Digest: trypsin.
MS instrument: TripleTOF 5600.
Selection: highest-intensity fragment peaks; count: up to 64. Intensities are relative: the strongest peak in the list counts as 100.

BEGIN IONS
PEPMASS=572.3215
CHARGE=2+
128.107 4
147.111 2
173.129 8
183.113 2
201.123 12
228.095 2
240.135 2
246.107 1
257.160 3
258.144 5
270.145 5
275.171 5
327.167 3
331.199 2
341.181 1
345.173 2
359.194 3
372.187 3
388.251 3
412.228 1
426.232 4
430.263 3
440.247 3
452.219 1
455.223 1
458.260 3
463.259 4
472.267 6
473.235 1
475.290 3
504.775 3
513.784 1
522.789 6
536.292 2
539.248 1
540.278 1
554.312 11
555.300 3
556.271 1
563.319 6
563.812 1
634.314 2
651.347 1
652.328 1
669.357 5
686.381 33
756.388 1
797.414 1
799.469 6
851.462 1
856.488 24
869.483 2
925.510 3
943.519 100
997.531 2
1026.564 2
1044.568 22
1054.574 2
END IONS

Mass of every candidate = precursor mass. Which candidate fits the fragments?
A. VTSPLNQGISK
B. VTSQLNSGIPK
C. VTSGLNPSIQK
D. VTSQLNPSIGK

The answer is C. Matching b and y ions: 9 for A, 8 for B, 18 for C and 8 for D.

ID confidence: 0.99
Peak identities: 147.111 = y1+, 173.129 = a2+, 183.113 = b2-H2O+, 201.123 = b2+, 246.107 = int TSG, 257.160 = y2-H2O+, 258.144 = y2-NH3+, 270.145 = b3-H2O+, 275.171 = y2+, 327.167 = b4-H2O+, 345.173 = b4+, 359.194 = int TSGL, 372.187 = int SGLN, 388.251 = y3+, 426.232 = int PSIQ, 430.263 = a5+, 440.247 = b5-H2O+, 458.260 = b5+, 463.259 = y9-H2O++, 472.267 = y9++, 475.290 = y4+, 513.784 = y10-H2O++, 522.789 = y10++, 563.319 = prec-H2O++, 563.812 = prec-NH3++, 651.347 = b7-H2O+, 652.328 = b7-NH3+, 669.357 = b7+, 686.381 = y6+, 756.388 = b8+, 799.469 = y7+, 851.462 = b9-H2O+, 856.488 = y8+, 869.483 = b9+, 925.510 = y9-H2O+, 943.519 = y9+, 997.531 = b10+, 1026.564 = y10-H2O+, 1044.568 = y10+